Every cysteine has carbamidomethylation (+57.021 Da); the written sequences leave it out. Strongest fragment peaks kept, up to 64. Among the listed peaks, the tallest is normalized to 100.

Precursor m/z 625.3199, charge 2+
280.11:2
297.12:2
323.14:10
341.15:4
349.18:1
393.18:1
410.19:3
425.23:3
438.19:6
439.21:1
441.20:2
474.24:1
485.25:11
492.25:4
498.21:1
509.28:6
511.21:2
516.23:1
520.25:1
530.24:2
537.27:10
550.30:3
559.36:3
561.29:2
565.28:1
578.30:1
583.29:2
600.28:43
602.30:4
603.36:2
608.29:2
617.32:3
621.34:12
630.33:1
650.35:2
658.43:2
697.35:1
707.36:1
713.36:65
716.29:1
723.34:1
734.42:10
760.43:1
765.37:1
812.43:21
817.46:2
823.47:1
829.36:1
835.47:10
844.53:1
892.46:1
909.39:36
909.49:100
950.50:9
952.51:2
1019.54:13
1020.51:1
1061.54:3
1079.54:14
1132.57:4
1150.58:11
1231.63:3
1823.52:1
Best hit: (pyro)-QTQPVIDFYR
How sure: 99%
Modifications: cyclisation to pyroglutamate on the N-terminus; Elemental formula: C58H84N14O17; Theoretical neutral mass: 1248.6139 Da; Cleavages seen: 5 of 9
Ion assignments:
323.14	b3-H2O
341.15	b3
485.25	y3
537.27	b5
561.29	y9-NH3^2+
600.28	y4
650.35	b6
713.36	y5
812.43	y6
892.46	y7-NH3
909.49	y7
1019.54	y8-H2O
Likely interfering peptide: VAEDTLADFLR [z=2] - b5 516.23, y4 550.30, y5 621.34, y6 734.42, y7 835.47, y8 950.50, y9 1079.54, y10 1150.58

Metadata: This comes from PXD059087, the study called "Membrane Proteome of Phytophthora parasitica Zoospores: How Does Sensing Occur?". Organism(s): Phytophthora nicotianae. Experimental condition: material: zoospore flagella membrane fraction; time: zoospore stage; medium: V8 liquid medium, then 2% water agar for 7 days, zoospores released in water; extract: membrane-enriched (Mem-PER), SDS-PAGE gel band in-gel tryptic digest. The protease used was trypsin. Instrument = timsTOF Pro.